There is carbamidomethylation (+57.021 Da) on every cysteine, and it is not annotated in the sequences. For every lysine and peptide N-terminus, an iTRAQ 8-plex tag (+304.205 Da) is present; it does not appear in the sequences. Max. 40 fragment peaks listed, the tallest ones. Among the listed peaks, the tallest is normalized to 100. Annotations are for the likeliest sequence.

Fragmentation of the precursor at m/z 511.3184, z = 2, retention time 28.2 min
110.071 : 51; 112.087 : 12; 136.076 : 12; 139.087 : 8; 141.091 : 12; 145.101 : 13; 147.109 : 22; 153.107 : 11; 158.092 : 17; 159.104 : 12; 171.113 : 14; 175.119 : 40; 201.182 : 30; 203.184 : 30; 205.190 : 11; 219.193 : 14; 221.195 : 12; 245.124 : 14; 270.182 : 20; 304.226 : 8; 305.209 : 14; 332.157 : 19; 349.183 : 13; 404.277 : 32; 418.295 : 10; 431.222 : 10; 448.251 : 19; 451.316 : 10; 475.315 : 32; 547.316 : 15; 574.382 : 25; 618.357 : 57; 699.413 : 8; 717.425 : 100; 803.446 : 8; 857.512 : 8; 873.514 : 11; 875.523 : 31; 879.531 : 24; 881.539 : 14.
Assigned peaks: imm. R-NH3 = 112.087, y1-NH3 = 158.092, y1 = 175.119, y2-NH3 = 245.124, int(AVV) = 270.182, cleaved tag = 305.209, y3-NH3 = 332.157, y3 = 349.183, b1 = 404.277, y4-NH3 = 431.222, y4 = 448.251, b2 = 475.315, y5 = 547.316, b3 = 574.382, y6 = 618.357
Top candidate: VAVVSSR
Match probability: 0.98
PTMs: only the fixed ones | Monoisotopic mass: 1020.6234 Da | Explained intensity: 41% | Bonds covered: 5 of 6 | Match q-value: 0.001 | Measured neutral mass: 1020.622 Da

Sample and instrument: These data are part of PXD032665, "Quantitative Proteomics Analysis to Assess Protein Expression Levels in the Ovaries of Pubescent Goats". The sample was prepared from Capra hircus. Sample conditions: strain: Anhui white goat; material: ovary; itraq mix: prepubertal and pubertal ovaries. Proteins were proteolysed with trypsin. Recorded on Q Exactive HF.